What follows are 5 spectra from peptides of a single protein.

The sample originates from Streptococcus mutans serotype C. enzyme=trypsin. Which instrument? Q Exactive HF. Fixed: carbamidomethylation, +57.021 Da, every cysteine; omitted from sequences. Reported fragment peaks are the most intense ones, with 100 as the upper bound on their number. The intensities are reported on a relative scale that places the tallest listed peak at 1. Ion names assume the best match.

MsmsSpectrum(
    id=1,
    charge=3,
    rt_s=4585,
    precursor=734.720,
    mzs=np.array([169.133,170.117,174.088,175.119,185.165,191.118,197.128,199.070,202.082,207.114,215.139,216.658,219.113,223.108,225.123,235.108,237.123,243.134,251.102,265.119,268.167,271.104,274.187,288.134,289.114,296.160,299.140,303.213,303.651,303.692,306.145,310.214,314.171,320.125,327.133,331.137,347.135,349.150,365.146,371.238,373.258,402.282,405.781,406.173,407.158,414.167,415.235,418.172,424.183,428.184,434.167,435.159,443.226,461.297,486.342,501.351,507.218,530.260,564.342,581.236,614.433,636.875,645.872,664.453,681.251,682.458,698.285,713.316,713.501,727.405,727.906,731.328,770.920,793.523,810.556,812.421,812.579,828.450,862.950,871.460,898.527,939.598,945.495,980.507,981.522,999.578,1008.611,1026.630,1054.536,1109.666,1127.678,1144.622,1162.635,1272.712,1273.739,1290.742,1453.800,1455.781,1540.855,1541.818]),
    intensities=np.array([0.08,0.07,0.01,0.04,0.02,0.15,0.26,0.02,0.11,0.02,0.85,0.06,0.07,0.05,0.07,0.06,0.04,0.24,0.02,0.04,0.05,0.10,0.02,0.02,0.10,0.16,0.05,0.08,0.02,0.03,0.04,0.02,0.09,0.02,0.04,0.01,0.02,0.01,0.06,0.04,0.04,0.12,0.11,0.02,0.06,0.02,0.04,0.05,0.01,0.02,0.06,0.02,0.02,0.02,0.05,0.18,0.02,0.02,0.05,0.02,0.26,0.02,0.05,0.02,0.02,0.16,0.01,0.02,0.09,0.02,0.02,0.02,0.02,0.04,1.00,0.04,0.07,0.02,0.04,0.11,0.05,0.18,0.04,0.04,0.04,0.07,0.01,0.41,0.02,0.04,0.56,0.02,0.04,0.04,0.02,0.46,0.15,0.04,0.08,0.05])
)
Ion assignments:
303.21	y2+
402.28	y3+
501.35	y4+
614.43	y5+
713.50	y6+
810.56	y7+
405.78	y7++
939.60	y8+
1026.63	y9+
1127.68	y10+
564.34	y10++
1290.74	y11+
645.87	y11++
1453.80	y12+
727.41	y12++
770.92	y13++
871.46	y15++
980.51	y17++
243.13	b2+
314.17	b3+
793.52	y7-NH3+
461.30	y8-H2O++
1008.61	y9-H2O+
1109.67	y10-H2O+
636.88	y11-H2O++
862.95	y15-NH3++
225.12	b2-H2O+
296.16	b3-H2O+
443.23	b4-H2O+
530.26	b5-H2O+
215.14	a2+
169.13	internal-PV-CO
174.09	internal-SN-CO
191.12	internal-AF-CO
197.13	internal-PV
202.08	internal-SN
207.11	internal-FS-CO
219.11	internal-AF
223.11	internal-SY-CO
235.11	internal-FS
237.12	internal-YT-CO
251.10	internal-SY
265.12	internal-YT
271.10	internal-SNS-H2O
288.13	internal-AFS-H2O
289.11	internal-SNS
299.14	internal-YY-CO
306.15	internal-AFS
310.21	internal-PVL
327.13	internal-YY
331.14	internal-FSN-H2O
347.14	internal-NSY-H2O
349.15	internal-FSN
365.15	internal-NSY
414.17	internal-SYY
428.18	internal-YYT
664.45	internal-PVLVVR
727.91	y12++ 13C
What it could be:
- EIAFSNSYYTSEPVLVVRK [secure, 99%]

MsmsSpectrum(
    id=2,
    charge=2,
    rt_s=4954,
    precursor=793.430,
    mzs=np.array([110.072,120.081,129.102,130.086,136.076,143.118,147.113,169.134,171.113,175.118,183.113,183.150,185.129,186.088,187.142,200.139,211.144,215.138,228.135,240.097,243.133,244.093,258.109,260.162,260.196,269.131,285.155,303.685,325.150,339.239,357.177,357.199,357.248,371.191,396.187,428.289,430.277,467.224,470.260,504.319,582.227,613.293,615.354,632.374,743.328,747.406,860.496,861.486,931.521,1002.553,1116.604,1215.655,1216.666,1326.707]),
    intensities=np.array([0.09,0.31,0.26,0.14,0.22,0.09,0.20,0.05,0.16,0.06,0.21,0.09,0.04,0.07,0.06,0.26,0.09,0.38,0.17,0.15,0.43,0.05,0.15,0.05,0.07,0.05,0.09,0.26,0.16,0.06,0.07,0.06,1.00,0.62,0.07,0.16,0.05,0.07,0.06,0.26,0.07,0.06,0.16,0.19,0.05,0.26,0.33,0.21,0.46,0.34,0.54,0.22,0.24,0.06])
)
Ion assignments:
147.11	y1+
260.20	y2+
357.25	y3+
504.32	y4+
632.37	y5+
747.41	y6+
860.50	y7+
931.52	y8+
1002.55	y9+
1116.60	y10+
1215.66	y11+
243.13	b2+
371.19	b3+
470.26	b4+
129.10	y1-H2O+
130.09	y1-NH3+
339.24	y3-H2O+
615.35	y5-NH3+
1326.71	y12-NH3+
215.14	a2+
183.15	internal-PL-CO
185.13	internal-AL
186.09	internal-NA
200.14	internal-QV-CO
211.14	internal-PL
228.14	internal-QV
240.10	internal-EQ-H2O
244.09	internal-DQ
258.11	internal-EQ
285.16	internal-VNA
357.18	internal-EQV
120.08	F immonium
1216.67	y11+ 13C
What it could be:
- IEQVNAALDQFPLK [secure, 99%]

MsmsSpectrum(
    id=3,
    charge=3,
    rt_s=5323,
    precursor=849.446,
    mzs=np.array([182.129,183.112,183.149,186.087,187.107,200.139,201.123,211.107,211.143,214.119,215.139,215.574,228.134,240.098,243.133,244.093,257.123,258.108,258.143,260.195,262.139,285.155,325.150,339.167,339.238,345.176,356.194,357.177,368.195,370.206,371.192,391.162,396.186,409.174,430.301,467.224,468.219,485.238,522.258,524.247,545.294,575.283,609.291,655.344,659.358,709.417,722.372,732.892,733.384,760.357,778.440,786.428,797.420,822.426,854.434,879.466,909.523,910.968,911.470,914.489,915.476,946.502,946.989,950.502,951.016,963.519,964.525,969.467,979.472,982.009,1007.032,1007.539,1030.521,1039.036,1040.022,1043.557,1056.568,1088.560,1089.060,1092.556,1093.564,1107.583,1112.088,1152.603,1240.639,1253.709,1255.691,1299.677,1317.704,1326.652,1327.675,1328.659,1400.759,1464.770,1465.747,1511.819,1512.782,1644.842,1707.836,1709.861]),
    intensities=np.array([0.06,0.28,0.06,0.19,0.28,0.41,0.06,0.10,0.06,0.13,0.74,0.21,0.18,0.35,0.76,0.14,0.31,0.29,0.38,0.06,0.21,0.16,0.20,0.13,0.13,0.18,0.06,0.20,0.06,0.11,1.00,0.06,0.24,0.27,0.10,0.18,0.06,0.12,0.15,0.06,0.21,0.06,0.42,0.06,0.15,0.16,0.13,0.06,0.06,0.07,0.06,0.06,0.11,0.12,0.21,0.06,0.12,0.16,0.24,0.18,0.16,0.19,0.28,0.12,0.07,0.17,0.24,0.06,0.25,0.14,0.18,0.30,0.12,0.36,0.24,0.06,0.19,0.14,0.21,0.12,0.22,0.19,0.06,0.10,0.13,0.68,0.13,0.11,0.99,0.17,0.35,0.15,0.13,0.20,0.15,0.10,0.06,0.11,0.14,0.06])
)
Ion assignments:
262.14	y2+
409.17	y3+
522.26	y4+
609.29	y5+
722.37	y6+
979.47	y8+
1107.58	y9+
1317.70	y11+
659.36	y11++
1464.77	y12+
732.89	y12++
1707.84	y14+
854.43	y14++
910.97	y15++
946.50	y16++
982.01	y17++
1039.04	y18++
1088.56	y19++
1152.60	y20++
243.13	b2+
371.19	b3+
655.34	b6+
1326.65	b12+
345.18	y3-CH4SO+
391.16	y3-H2O+
545.29	y5-CH4SO+
786.43	y7-CH4SO+
915.48	y8-CH4SO+
1253.71	y11-CH4SO+
1299.68	y11-H2O+
914.49	y16-CH4SO++
1007.03	y18-CH4SO++
1030.52	y18-NH3++
1056.57	y19-CH4SO++
822.43	b8-NH3+
215.14	a2+
183.11	internal-IS-H2O
183.15	internal-PL-CO
186.09	internal-NA
200.14	internal-QV-CO
201.12	internal-IS
211.14	internal-PL
214.12	internal-VN
228.13	internal-QV
240.10	internal-EQ-H2O
244.09	internal-DQ
257.12	internal-NAA
258.11	internal-EQ
285.16	internal-VNA
339.17	internal-EQV-H2O
339.24	internal-PLK
356.19	internal-VNAA
357.18	internal-EQV
370.21	internal-NAAL
911.47	y15++ 13C
1007.54	y18-CH4SO++ 13C
1089.06	y19++ 13C
What it could be:
- IEQVNAALDQFPLKEQISLM(+15.99)DK [secure, 99%]
Probably mixed in: SVALSFEGQNAYGLLK (2+), giving b2+ 187.11, b3+ 258.14, y2+ 260.20, y4+ 430.30, y7+ 778.44, y9+ 963.52

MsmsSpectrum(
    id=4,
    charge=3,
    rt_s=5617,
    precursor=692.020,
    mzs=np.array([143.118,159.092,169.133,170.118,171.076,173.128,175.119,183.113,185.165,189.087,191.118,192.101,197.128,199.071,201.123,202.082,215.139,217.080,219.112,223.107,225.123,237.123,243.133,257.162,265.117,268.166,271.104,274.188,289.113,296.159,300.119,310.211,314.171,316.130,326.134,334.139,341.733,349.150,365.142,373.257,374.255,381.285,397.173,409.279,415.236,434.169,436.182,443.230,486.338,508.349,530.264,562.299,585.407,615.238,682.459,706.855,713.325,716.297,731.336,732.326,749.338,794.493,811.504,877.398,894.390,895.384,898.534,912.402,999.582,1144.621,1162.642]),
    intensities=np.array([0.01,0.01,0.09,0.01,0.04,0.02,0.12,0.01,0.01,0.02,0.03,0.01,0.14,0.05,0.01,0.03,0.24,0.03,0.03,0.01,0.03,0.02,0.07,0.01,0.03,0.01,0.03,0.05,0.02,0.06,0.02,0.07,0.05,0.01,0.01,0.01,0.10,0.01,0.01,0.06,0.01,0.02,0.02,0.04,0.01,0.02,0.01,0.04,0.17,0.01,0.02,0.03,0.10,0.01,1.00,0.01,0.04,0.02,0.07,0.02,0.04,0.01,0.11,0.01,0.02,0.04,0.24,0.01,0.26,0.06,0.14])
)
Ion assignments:
175.12	y1+
274.19	y2+
373.26	y3+
486.34	y4+
585.41	y5+
682.46	y6+
341.73	y6++
811.50	y7+
898.53	y8+
999.58	y9+
1162.64	y10+
243.13	b2+
314.17	b3+
749.34	b7+
912.40	b8+
257.16	y2-NH3+
225.12	b2-H2O+
296.16	b3-H2O+
443.23	b4-H2O+
530.26	b5-H2O+
731.34	b7-H2O+
894.39	b8-H2O+
895.38	b8-NH3+
215.14	a2+
169.13	internal-PV-CO
171.08	internal-TS-H2O
189.09	internal-TS
191.12	internal-AF-CO
197.13	internal-PV
199.07	internal-SE-H2O
202.08	internal-SN
217.08	internal-SE
219.11	internal-AF
237.12	internal-YT-CO
265.12	internal-YT
271.10	internal-SNS-H2O
289.11	internal-SNS
310.21	internal-PVL
349.15	internal-FSN
365.14	internal-NSY
409.28	internal-PVLV
436.18	internal-FSNS
508.35	internal-PVLVV
What it could be:
- EIAFSNSYYTSEPVLVVR [secure, 99%]

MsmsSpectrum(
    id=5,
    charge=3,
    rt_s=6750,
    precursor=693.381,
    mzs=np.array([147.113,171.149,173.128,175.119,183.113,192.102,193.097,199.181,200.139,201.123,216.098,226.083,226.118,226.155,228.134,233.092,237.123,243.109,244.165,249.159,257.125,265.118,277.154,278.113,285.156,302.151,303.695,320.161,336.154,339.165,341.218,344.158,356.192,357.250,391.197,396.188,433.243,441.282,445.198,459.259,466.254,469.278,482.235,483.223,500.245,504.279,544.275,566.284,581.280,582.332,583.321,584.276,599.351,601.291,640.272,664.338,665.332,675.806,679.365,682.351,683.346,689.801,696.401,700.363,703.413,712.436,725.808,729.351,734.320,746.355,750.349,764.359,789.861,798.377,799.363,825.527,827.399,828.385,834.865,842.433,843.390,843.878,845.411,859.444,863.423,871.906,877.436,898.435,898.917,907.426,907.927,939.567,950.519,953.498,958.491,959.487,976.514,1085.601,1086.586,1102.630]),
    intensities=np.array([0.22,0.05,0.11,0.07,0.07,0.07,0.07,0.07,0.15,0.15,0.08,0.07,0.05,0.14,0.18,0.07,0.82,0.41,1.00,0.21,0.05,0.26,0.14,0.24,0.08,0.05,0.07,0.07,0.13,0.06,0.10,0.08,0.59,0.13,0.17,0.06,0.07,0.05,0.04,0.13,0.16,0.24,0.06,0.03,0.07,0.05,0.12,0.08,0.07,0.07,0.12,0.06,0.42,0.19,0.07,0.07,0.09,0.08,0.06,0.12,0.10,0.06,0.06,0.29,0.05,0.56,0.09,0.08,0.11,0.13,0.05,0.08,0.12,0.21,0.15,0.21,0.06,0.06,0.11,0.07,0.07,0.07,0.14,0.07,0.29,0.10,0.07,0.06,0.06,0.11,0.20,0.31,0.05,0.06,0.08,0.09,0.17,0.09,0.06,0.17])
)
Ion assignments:
147.11	y1+
244.17	y2+
357.25	y3+
599.35	y5+
712.44	y6+
825.53	y7+
939.57	y8+
1102.63	y9+
201.12	b2+
544.28	b5+
601.29	b6+
700.36	b7+
863.42	b8+
976.51	b9+
226.16	y2-H2O+
582.33	y5-NH3+
1085.60	y9-NH3+
183.11	b2-H2O+
584.28	b6-NH3+
682.35	b7-H2O+
683.35	b7-NH3+
845.41	b8-H2O+
958.49	b9-H2O+
959.49	b9-NH3+
173.13	a2+
285.16	internal-QGV
320.16	internal-GVY
341.22	internal-NLI
344.16	internal-SQQ
356.19	internal-INQ
391.20	internal-LYN
433.24	internal-GVYL
469.28	internal-LINQ
504.28	internal-LYNL
What it could be:
- VTSQQGVYLYNLINQIPK [secure, 99%]

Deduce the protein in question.
ABC transporter substrate-binding protein/permease (IGS65_006610, A0AAX1K1S9).

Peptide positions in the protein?
EIAFSNSYYTSEPVLVVR (114-131), EIAFSNSYYTSEPVLVVRK (114-132), VTSQQGVYLYNLINQIPK (150-167), IEQVNAALDQFPLK (238-251), IEQVNAALDQFPLKEQISLMDK (238-259).

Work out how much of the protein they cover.
Of 517 residues, they cover 59 (11%).